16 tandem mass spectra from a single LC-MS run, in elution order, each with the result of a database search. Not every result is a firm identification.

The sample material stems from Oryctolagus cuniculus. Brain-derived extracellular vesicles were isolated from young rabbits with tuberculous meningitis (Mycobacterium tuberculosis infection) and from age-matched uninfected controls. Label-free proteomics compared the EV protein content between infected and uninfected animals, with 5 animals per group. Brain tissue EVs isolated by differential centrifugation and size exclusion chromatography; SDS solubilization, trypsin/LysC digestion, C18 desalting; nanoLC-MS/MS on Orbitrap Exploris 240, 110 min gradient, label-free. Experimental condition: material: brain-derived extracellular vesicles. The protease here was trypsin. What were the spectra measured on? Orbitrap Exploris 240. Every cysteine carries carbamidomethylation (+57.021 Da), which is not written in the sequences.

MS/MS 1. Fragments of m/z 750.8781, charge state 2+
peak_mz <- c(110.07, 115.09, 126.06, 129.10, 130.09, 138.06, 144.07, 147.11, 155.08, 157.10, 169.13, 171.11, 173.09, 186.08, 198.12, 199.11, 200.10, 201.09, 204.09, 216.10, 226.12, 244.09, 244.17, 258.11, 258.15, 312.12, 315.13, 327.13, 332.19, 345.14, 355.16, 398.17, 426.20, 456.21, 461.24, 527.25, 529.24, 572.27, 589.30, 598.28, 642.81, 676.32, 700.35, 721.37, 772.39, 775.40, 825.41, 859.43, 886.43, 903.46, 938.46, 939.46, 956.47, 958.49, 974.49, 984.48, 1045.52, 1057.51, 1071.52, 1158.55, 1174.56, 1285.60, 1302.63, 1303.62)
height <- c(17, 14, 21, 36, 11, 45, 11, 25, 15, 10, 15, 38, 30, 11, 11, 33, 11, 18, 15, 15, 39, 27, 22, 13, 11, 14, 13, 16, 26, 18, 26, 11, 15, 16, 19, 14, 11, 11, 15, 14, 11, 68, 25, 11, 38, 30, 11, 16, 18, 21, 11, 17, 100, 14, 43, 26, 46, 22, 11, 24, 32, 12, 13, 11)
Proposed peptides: unassigned
Observed mass: 1499.742 Da

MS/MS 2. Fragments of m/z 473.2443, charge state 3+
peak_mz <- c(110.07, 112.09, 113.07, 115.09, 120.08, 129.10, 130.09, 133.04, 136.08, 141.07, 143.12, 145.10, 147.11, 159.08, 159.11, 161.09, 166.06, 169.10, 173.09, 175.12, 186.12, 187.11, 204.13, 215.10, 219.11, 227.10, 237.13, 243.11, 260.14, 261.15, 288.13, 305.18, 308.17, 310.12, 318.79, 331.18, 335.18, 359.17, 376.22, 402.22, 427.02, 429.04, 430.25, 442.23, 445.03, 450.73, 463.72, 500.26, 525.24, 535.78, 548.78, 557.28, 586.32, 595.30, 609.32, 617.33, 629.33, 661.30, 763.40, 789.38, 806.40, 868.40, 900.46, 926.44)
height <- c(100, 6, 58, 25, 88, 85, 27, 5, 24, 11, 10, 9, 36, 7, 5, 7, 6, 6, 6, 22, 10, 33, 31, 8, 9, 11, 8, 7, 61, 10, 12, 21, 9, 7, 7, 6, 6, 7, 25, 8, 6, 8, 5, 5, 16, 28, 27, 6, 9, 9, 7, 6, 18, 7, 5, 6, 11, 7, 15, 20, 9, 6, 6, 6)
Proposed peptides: no reliable match
Observed mass: 1416.711 Da

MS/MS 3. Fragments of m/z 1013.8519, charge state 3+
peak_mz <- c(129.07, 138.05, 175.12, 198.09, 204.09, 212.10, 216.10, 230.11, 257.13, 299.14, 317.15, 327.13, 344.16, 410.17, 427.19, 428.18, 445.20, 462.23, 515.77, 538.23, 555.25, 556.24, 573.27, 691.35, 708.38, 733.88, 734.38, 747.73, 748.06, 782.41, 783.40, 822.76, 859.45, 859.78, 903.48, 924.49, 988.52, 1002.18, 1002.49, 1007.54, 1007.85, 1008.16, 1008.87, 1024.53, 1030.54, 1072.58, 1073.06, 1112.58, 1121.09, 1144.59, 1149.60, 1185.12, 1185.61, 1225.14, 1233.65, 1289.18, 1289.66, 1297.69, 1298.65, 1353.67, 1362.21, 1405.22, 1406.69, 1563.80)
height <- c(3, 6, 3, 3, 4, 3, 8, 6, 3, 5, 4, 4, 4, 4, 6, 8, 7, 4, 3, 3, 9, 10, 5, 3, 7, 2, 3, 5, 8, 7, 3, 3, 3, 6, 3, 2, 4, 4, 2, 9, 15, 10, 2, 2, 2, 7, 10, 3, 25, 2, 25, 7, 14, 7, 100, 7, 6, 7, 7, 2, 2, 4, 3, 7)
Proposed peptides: unassigned
Observed mass: 3038.534 Da

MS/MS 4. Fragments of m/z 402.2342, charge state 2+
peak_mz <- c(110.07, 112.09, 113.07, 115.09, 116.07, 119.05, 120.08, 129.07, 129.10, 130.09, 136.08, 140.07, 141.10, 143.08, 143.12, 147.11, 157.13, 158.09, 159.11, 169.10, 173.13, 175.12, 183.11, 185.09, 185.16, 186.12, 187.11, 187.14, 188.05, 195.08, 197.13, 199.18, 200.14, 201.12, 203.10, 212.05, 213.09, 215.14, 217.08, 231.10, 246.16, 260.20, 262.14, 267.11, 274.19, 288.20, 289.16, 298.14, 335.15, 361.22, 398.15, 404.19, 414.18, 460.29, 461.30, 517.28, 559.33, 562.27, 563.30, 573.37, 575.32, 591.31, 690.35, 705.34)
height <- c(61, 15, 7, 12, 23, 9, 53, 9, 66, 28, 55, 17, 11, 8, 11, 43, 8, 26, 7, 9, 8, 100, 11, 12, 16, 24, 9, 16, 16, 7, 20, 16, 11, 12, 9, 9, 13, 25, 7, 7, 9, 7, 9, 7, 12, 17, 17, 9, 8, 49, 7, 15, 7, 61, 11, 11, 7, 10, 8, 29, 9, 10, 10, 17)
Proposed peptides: {"ETIVSVR": "85%"}
Precursor mass error: -1.3 ppm
Cleavages seen: 5 of 6
Observed mass: 802.454 Da
Assignments: 175.12 y1, 274.19 y2, 361.22 y3, 460.29 y4, 573.37 y5, 231.10 b2, 158.09 y1-NH3, 213.09 b2-H2O, 203.10 a2, 112.09 imm. R-NH3

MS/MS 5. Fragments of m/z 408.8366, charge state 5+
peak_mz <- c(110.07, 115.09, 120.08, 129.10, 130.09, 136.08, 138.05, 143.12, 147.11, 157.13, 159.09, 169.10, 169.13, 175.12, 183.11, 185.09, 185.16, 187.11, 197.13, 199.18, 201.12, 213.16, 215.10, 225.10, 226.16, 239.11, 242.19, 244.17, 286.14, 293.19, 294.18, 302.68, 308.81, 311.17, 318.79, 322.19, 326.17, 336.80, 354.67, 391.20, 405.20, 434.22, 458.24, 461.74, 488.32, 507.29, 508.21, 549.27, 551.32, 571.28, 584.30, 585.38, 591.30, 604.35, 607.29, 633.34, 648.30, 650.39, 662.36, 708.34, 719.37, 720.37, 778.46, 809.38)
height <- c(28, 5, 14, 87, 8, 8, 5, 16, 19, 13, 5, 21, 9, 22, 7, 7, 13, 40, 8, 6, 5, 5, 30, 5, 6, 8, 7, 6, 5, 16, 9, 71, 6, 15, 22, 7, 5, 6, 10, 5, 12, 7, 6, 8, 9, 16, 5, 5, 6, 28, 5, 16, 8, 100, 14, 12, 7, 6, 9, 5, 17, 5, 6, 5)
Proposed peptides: no confident match
Observed mass: 2039.147 Da

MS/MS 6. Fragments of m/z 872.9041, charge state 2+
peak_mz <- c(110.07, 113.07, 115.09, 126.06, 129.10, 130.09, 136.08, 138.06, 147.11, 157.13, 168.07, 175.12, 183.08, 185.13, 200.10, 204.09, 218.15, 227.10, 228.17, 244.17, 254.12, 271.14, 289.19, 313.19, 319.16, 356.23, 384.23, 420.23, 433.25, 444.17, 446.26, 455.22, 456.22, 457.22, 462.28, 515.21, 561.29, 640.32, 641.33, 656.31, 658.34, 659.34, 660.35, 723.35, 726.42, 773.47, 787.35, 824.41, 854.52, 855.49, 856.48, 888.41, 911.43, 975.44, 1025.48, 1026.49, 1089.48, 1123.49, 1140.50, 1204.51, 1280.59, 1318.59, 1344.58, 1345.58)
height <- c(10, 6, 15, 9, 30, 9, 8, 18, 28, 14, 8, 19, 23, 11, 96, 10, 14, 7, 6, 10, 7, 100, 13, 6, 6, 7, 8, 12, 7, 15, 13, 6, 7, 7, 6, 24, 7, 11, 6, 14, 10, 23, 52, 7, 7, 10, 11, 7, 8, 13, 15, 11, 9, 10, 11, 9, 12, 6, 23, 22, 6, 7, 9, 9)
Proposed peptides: unidentified
Observed mass: 1743.794 Da

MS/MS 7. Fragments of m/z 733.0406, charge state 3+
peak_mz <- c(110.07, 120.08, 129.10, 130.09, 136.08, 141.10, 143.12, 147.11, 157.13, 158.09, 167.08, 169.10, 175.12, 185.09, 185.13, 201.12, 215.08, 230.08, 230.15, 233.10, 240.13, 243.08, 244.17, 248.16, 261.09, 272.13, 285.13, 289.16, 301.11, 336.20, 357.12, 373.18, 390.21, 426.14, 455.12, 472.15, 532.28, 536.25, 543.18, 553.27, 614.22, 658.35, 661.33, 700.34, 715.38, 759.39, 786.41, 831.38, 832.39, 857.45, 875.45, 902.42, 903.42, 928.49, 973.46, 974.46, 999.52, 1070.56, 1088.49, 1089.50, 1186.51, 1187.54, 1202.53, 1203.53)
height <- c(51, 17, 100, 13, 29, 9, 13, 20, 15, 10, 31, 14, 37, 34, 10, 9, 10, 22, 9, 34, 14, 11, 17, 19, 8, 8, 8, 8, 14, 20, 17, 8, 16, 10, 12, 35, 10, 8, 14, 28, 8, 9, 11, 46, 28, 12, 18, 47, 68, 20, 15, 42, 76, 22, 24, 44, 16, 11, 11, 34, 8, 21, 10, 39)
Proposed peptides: unidentified
Observed mass: 2196.100 Da
Seems to contain ions of: EMNDAAMFYTNR (2+), giving 175.12 y1, 261.09 b2, 289.16 y2, 390.21 y3, 553.27 y4, 700.34 y5, 831.38 y6, 902.42 y7, 973.46 y8, 1088.49 y9, 1202.53 y10

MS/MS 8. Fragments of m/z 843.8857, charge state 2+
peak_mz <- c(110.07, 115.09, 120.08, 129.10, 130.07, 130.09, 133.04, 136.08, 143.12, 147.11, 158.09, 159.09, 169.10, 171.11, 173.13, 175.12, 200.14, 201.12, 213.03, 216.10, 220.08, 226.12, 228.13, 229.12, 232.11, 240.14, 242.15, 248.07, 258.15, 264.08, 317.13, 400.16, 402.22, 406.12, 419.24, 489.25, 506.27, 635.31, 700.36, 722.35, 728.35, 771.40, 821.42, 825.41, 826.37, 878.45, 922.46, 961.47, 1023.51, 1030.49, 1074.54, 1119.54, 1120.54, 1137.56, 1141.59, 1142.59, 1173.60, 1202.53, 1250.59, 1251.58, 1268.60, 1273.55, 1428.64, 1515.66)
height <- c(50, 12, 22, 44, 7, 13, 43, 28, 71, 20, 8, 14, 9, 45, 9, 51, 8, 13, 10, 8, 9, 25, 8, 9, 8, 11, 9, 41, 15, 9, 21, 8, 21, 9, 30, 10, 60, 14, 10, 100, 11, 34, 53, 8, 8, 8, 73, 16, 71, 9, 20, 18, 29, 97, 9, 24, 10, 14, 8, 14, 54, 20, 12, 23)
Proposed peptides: unassigned
Observed mass: 1685.757 Da

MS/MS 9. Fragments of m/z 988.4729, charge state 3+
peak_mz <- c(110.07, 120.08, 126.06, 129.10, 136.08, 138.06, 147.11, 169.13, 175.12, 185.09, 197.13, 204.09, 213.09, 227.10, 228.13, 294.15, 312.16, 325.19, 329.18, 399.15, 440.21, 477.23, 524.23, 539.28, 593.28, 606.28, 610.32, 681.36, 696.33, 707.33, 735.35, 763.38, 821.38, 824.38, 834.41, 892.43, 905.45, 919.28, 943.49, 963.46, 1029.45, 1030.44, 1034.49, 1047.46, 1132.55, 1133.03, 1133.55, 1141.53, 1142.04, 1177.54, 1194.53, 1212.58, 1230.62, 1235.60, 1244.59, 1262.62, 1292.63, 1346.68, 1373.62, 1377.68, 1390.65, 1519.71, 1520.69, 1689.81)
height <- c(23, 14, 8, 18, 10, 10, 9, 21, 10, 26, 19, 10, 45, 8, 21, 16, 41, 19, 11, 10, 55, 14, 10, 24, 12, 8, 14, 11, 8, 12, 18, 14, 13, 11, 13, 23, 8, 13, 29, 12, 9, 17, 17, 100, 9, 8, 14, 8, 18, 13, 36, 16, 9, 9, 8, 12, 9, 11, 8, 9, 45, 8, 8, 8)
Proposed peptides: no peptide assigned
Observed mass: 2962.397 Da
Seems to contain ions of: DPVQVAAPSDHGVGIEPVFPENTENSEK (3+), giving 147.11 y1, 213.09 b2, 312.16 b3, 440.21 b4, 477.23 y4, 539.28 b5, 606.28 y5, 610.32 b6, 707.33 y6, 1047.46 y9, 1194.53 y10, 1390.65 y12, 1689.81 y15

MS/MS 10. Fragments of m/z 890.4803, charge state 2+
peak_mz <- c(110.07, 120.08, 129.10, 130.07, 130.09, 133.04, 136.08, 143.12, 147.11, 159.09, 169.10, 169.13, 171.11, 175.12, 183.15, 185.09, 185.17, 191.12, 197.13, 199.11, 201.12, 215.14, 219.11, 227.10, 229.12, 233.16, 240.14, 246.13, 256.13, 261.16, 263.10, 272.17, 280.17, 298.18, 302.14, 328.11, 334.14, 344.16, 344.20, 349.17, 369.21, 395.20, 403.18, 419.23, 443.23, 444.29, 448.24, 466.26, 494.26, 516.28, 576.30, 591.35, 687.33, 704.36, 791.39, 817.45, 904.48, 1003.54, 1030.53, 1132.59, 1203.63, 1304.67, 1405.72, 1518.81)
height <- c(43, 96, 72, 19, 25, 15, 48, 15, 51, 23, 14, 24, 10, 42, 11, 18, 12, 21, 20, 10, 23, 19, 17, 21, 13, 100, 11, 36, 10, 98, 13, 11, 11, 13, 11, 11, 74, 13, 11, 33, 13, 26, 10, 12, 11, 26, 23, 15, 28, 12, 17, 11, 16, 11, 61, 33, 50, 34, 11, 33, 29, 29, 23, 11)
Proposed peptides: none found
Observed mass: 1778.946 Da
Seems to contain ions of: IFLTTAEVISQQVSDK (2+), giving 147.11 y1, 261.16 b2, 349.17 y3, 448.24 y4, 576.30 y5, 704.36 y6, 791.39 y7, 904.48 y8, 1003.54 y9, 1132.59 y10, 1203.63 y11, 1304.67 y12, 1405.72 y13, 1518.81 y14

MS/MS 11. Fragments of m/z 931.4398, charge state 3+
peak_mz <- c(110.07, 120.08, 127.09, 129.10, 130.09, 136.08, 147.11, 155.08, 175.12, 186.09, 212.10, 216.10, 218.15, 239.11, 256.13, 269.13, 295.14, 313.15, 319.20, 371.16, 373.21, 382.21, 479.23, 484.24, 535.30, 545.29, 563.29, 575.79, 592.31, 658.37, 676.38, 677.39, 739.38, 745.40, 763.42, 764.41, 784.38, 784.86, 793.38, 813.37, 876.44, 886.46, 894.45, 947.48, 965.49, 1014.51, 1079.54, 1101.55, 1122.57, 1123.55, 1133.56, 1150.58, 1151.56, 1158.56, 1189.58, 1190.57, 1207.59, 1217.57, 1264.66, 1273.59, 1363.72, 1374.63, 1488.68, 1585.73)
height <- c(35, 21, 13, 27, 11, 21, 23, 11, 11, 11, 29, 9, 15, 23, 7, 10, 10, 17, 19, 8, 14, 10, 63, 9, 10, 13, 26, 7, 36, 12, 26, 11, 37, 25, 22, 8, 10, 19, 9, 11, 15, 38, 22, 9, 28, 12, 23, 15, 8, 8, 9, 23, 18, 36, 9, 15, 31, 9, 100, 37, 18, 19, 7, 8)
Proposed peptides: no peptide assigned
Observed mass: 2791.298 Da

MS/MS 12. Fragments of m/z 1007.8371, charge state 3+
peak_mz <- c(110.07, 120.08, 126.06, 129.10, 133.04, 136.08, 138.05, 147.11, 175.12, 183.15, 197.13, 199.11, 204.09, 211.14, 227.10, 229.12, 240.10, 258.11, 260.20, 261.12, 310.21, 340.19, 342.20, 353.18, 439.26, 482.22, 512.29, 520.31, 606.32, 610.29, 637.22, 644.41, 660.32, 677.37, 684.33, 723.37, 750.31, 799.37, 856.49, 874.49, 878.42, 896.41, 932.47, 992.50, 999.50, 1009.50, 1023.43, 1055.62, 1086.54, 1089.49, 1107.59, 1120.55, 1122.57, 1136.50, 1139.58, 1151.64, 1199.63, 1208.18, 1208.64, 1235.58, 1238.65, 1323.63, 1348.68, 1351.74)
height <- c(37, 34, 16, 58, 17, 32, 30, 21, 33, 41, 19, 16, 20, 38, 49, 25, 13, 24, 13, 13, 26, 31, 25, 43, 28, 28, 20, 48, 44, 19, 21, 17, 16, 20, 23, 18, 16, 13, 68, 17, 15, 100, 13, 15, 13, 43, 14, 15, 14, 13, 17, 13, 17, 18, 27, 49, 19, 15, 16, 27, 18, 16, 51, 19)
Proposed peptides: no peptide assigned
Observed mass: 3020.489 Da

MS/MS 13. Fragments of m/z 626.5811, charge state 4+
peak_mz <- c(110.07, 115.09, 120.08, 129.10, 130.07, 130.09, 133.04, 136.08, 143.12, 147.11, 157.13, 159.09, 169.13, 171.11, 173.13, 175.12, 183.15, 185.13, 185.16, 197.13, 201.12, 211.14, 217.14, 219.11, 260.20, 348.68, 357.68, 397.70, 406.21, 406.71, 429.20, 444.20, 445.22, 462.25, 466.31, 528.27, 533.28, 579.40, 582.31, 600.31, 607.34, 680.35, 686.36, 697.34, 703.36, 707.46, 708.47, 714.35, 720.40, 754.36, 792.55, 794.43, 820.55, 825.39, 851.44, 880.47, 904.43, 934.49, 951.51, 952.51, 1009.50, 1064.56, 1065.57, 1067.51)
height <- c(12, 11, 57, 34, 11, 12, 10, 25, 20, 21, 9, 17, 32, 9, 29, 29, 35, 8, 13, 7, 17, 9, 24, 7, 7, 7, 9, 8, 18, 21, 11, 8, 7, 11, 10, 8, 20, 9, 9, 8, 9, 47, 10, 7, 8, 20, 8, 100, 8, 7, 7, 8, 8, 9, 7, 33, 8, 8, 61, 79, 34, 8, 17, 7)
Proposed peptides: no reliable match
Observed mass: 2502.295 Da

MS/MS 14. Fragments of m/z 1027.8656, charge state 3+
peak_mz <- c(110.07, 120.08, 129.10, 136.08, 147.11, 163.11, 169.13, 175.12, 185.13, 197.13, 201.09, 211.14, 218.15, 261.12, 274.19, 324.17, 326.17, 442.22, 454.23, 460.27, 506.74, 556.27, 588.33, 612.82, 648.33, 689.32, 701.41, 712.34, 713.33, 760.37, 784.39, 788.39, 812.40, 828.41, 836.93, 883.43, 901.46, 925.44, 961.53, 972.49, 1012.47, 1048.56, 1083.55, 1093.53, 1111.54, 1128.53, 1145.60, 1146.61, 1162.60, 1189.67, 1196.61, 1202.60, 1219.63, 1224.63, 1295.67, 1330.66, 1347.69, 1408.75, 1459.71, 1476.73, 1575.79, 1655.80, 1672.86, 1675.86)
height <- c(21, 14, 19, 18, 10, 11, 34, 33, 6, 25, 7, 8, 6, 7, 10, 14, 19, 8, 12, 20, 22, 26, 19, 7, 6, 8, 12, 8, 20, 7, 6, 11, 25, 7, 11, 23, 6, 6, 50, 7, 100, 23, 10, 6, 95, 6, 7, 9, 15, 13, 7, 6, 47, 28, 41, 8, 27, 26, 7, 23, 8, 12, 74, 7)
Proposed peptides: unassigned
Observed mass: 3080.575 Da
Seems to contain ions of: SVHPYEVAEVIALPVEQGNSPYLQWVR (3+), giving 175.12 y1, 274.19 y2, 324.17 b3, 460.27 y3, 701.41 y5, 713.33 b6, 812.40 b7, 883.43 b8, 961.53 y7, 1012.47 b9, 1048.56 y8, 1111.54 b10, 1162.60 y9, 1219.63 y10, 1224.63 b11, 1295.67 b12, 1347.69 y11, 1408.75 b13, 1476.73 y12, 1575.79 y13

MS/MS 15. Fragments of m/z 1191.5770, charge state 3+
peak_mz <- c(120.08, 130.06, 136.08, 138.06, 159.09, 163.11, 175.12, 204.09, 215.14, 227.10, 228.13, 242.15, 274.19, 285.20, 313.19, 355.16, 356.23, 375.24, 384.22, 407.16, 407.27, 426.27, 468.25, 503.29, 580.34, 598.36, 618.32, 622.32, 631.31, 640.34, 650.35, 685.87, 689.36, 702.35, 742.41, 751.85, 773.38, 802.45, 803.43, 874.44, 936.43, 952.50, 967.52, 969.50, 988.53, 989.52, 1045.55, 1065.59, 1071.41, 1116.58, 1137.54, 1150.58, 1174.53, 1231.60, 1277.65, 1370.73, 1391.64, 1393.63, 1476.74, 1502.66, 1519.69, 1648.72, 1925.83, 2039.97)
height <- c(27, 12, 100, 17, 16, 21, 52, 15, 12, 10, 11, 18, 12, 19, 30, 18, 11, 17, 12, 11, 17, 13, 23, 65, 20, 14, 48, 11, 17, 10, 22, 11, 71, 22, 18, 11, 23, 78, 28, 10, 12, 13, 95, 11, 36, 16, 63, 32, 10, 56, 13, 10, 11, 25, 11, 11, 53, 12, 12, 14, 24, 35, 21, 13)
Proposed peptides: not identified
Observed mass: 3571.709 Da

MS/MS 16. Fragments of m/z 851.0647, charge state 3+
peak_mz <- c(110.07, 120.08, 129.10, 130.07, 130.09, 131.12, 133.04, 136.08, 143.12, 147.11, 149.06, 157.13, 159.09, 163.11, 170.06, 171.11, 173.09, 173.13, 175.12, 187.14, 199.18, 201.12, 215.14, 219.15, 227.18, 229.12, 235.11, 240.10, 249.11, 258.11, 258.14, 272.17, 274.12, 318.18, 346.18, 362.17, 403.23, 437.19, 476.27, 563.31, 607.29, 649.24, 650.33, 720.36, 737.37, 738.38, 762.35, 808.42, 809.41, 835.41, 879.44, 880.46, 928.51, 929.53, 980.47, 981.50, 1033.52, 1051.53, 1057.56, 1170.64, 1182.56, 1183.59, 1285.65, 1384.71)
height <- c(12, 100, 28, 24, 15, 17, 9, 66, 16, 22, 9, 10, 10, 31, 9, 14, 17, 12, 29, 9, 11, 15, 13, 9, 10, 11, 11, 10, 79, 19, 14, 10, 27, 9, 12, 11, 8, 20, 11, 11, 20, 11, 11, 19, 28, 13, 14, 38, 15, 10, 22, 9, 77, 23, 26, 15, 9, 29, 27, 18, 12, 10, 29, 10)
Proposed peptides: unassigned
Observed mass: 2550.172 Da
Seems to contain ions of: LCYVALDFEQEMATAASSSSLEK (3+), giving 147.11 y1, 274.12 b2, 437.19 b3, 476.27 y4, 607.29 b5, 650.33 y6, 737.37 y7, 879.44 y9, 1051.53 y11, 1182.56 y12